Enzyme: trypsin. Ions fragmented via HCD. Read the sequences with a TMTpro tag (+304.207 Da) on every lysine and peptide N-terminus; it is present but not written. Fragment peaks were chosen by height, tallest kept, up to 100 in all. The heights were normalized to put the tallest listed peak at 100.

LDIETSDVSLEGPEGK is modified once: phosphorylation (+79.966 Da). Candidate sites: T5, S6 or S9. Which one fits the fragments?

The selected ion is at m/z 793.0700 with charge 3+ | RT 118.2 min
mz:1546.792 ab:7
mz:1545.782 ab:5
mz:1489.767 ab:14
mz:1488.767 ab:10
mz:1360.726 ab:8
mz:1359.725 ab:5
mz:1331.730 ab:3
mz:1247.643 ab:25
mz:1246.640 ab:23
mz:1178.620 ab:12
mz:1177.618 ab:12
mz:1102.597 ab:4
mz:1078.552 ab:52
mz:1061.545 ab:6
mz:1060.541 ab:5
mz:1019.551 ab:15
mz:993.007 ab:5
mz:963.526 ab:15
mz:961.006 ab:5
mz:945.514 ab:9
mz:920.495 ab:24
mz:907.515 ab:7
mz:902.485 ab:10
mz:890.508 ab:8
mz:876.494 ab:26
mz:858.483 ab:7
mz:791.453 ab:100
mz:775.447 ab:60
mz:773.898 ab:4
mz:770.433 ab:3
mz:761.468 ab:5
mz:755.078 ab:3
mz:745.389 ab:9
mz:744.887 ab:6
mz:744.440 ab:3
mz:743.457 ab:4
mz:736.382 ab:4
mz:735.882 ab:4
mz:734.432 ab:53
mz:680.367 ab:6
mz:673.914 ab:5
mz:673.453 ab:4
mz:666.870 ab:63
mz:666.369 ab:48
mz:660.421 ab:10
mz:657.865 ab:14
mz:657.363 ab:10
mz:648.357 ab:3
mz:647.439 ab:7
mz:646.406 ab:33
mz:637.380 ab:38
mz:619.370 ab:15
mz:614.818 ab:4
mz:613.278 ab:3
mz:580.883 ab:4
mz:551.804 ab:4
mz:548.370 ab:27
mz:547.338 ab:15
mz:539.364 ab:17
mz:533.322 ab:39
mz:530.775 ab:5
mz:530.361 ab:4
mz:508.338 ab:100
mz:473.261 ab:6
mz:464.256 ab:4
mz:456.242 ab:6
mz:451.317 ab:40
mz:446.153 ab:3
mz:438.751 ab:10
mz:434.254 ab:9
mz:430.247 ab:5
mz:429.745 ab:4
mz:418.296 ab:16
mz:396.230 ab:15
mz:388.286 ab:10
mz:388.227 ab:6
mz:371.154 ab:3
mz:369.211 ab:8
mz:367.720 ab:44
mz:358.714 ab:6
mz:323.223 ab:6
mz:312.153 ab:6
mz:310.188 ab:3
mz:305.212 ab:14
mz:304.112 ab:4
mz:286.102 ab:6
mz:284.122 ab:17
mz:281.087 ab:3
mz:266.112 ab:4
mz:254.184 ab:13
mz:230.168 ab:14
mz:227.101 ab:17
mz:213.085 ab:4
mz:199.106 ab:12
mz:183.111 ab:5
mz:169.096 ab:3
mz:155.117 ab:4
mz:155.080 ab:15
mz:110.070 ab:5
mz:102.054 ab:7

On the basis of b6 at 963.526, b7 at 1078.552 and b8 at 1177.618, the site that fits is S9, not S6. A modification at S9 accounts for b5 at 876.494, b6 at 963.526 and b7 at 1078.552, whereas one at T5 does not. S9 is the site: LDIETSDVS(ph)LEGPEGK.

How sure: 0.99
Fragment ions: {"102.054": "imm. E", "155.080": "int. GP", "199.106": "int. PE-CO", "227.101": "int. PE", "266.112": "int. EGP-H2O", "281.087": "int. S(ph)L", "284.122": "int. EGP", "286.102": "int. TSD-H2O", "304.112": "int. TSD", "305.212": "tag ion", "310.188": "y3-H2O²⁺", "358.714": "y4-H2O²⁺", "367.720": "y4²⁺", "396.230": "y5²⁺", "418.296": "b1", "451.317": "y1", "508.338": "y2", "533.322": "b2", "551.804": "y8-H3PO4²⁺", "619.370": "y3-H2O", "637.380": "y3", "646.406": "b3", "734.432": "y4", "775.447": "b4", "791.453": "y5", "858.483": "b5-H2O", "876.494": "b5", "902.485": "y6-H2O", "920.495": "y6", "945.514": "b6-H2O", "963.526": "b6", "1060.541": "b7-H2O", "1061.545": "b7-H2O 13C", "1078.552": "b7", "1102.597": "y8-H3PO4", "1177.618": "b8", "1178.620": "b8 13C", "1246.640": "b9-H3PO4", "1247.643": "b9-H3PO4 13C", "1359.725": "b10-H3PO4", "1360.726": "b10-H3PO4 13C", "1488.767": "b11-H3PO4", "1489.767": "b11-H3PO4 13C", "1545.782": "b12-H3PO4", "1546.792": "b12-H3PO4 13C"}